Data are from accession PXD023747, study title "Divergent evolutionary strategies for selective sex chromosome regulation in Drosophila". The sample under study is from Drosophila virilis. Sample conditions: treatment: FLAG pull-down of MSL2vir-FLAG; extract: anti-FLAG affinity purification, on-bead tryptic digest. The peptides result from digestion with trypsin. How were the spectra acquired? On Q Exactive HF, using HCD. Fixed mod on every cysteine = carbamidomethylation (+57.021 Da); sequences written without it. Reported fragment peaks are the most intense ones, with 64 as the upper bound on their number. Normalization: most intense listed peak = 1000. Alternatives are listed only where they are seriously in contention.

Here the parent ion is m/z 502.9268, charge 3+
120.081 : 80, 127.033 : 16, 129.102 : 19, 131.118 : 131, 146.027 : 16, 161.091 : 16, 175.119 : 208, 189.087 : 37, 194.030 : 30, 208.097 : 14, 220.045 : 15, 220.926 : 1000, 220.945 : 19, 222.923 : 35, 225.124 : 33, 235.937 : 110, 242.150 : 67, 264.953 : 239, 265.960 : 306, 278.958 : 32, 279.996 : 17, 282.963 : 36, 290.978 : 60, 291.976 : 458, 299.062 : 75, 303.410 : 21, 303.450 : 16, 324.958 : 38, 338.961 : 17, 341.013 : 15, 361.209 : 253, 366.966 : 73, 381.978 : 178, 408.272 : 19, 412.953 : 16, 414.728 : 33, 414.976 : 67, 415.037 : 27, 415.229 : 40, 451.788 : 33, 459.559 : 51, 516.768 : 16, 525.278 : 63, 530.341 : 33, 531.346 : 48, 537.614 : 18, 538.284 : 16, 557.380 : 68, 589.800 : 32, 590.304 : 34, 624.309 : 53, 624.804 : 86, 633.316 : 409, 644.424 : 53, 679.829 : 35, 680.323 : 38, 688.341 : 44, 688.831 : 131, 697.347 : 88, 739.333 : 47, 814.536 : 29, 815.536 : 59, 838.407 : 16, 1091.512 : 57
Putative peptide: LQSENVDKRFDR - firm, 99%
Modifications: none
Calculated monoisotopic mass: 1505.7587 Da
Precursor mass error: -0.1 ppm
Matched intensity: 29%
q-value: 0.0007
Source protein: Guanylate kinase-associated protein mars (Dvir\GJ19758, B4MCM0)
Location: 892-903
Taxon: Drosophila virilis
Stretches of unproven order: N5-D7, K8-D11
Peak identities: 175.119 -> y1, 361.209 -> y5++, 525.278 -> y8++, 589.800 -> y9++, 633.316 -> y10++, 697.347 -> y11++, 242.150 -> b2, 516.768 -> y8-NH3++, 624.309 -> y10-H2O++, 624.804 -> y10-NH3++, 688.341 -> y11-H2O++, 688.831 -> y11-NH3++, 225.124 -> b2-NH3, 120.081 -> imm(F), 590.304 -> y9++ M+1